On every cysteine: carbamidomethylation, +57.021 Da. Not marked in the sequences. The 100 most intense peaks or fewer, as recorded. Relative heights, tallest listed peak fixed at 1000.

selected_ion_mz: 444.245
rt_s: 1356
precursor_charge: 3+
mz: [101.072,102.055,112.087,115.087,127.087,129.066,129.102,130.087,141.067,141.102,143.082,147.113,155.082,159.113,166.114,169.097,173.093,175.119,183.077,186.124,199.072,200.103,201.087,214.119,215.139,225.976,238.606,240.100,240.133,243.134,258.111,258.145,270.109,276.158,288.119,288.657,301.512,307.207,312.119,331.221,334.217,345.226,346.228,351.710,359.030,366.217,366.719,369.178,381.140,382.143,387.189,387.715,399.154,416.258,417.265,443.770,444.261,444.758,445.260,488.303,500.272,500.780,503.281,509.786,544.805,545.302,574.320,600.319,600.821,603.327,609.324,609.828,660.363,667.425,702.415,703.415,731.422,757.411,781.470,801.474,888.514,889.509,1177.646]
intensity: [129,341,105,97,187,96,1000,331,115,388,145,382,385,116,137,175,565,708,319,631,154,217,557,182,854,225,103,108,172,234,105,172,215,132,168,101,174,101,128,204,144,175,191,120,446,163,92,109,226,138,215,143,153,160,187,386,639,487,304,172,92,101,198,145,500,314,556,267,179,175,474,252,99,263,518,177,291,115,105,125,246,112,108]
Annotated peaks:
101.072,immonium Q
102.055,immonium E
129.102,y1-H2O+
130.087,y1-NH3+
147.113,y1+
215.139,a2+
243.134,b2+
258.145,y2-H2O+
270.109,int. AES-H2O
276.158,y2+
288.119,int. AES
351.710,y6++
387.189,y3-NH3+
500.272,y9-H2O++
503.281,y4+
544.805,y10++
545.302,y10++ M+1
574.320,y5+
600.319,y11-H2O++
600.821,y11-H2O++ M+1
609.324,y11++
609.828,y11++ M+1
702.415,y6+
703.415,y6+ M+1
757.411,b7+
801.474,y7+
888.514,y8+
889.509,y8+ M+1
Proposed peptide: IEAESVKAVQEK - confident
PTMs: none
Elemental formula: C57H99N15O21
Calculated monoisotopic mass: 1329.7140 Da
Matched intensity: 41%
Backbone bonds with an ion: 9 of 11
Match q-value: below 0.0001
Protein match: Superoxide dismutase, Ni (sodN, A0ABY6IBF2)
Protein positions: 30-41
Protein's organism: Streptomyces peucetius
Neutral mass: 1329.713 Da
Residues the ladder does not order: A3-E4, V9-Q10

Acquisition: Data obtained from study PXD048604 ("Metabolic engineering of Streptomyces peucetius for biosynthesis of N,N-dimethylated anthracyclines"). Taxon: Streptomyces peucetius subsp. caesius. Peptides were generated by digestion with trypsin. Acquisition details: instrument Q Exactive HF, fragmentation HCD.